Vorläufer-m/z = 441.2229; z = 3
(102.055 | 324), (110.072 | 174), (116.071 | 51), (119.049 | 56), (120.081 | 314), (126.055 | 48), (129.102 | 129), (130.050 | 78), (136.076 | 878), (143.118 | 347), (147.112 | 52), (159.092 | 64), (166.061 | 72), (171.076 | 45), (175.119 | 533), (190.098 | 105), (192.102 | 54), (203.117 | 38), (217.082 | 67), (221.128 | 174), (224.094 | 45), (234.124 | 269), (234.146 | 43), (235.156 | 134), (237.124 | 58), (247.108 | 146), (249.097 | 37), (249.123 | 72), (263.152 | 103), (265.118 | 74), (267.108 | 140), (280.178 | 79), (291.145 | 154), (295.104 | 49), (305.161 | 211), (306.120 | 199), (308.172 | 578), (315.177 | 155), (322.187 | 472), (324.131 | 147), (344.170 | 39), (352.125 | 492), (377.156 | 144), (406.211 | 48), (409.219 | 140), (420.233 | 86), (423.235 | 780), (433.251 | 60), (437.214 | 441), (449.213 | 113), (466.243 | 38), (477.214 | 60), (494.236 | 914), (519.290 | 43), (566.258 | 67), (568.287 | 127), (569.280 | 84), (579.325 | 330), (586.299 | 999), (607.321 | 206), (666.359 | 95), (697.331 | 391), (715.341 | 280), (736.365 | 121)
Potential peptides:
* [+57.0215]-LHEGIEYTFR - low
* LH[+57.0215]EGIEYTFR - very low
Localization is not certain.
Neutral mass: 1320.647 Da
Fragment ions for the first candidate:
102.055,E immonium
110.072,H immonium
120.081,F immonium
136.076,Y immonium
143.118,a1
175.119,y1
203.117,y3-H2O²⁺
221.128,internal TF-CO
237.124,internal YT-CO
247.108,internal YT-H2O
249.097,internal HE-H2O
249.123,internal TF
265.118,internal YT
267.108,internal HE
280.178,a2
305.161,y2-NH3
306.120,internal HEG-H2O
308.172,b2
322.187,y2
324.131,internal HEG
406.211,y3-NH3
409.219,a3
423.235,y3
437.214,b3
466.243,a4
494.236,b4
568.287,y4-H2O
579.325,a5
586.299,y4
607.321,b5
697.331,y5-H2O
715.341,y5
736.365,b6

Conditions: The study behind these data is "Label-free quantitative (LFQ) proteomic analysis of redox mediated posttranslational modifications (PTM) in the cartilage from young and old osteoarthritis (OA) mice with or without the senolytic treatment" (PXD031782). Taxon: Mus musculus. Recorded for this sample: strain: C57BL/6; material: knee joint cartilage; health: osteoarthritis (anterior cruciate ligament transection). Proteolytic enzyme: trypsin. MS used: Q Exactive HF.